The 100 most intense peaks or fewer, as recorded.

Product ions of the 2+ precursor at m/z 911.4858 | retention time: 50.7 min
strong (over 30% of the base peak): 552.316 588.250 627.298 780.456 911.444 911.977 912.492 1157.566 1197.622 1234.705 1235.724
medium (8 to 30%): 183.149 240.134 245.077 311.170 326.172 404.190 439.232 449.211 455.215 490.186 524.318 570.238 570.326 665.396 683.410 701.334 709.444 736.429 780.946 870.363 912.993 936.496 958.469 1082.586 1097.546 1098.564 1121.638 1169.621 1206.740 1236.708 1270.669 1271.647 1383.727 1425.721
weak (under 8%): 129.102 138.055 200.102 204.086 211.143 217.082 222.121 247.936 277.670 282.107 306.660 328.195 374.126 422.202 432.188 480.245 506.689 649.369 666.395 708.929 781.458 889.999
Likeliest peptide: [-17.0265]-QKAQILAQKELPIDED
How sure: secure, 99%
Chemical formula: C80H132N20O28
Calculated monoisotopic mass: 1820.9520 Da
Precursor error: +2.8 ppm
Explained intensity: 42%
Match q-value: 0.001
Protein match: Dermatan-sulfate epimerase (DSE, Q9UL01)
Taxon: Homo sapiens
Residues the ladder does not order: Q1-K2, K9-E10, P12-D14, E15-D16
Peak assignments:
- int LP-CO, 183.149
- int AQ, 200.102
- int LP, 211.143
- b2-H2O+, 222.121
- b2+, 240.134
- y2-H2O+, 245.077
- b3+, 311.170
- int PID, 326.172
- int KAQ, 328.195
- b4-NH3+, 422.202
- b4+, 439.232
- int PIDE, 455.215
- a5+, 524.318
- b5+, 552.316
- y5-H2O+, 570.238
- y5+, 588.250
- b6+, 665.396
- b6+ isotope, 666.395
- y6+, 701.334
- b7+, 736.429
- b14++, 780.456
- y8+, 958.469
- b10+, 1121.638
- y10+, 1157.566
- b11+, 1234.705
- y11+, 1270.669
- y12+, 1383.727

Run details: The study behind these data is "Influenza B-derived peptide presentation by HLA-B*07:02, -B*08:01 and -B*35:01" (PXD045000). The sample was prepared from Homo sapiens. Sample details: strain: C1R.B*07:02; material: B-lymphoblastoid cells; genotype: transfected with HLA-B*07:02; treatment: uninfected; extract: HLA class I peptides immunopurified with W6/32 antibody; fraction: pool 7. No enzymatic digestion preceded the measurement of these peptides. Acquisition was done on Q Exactive.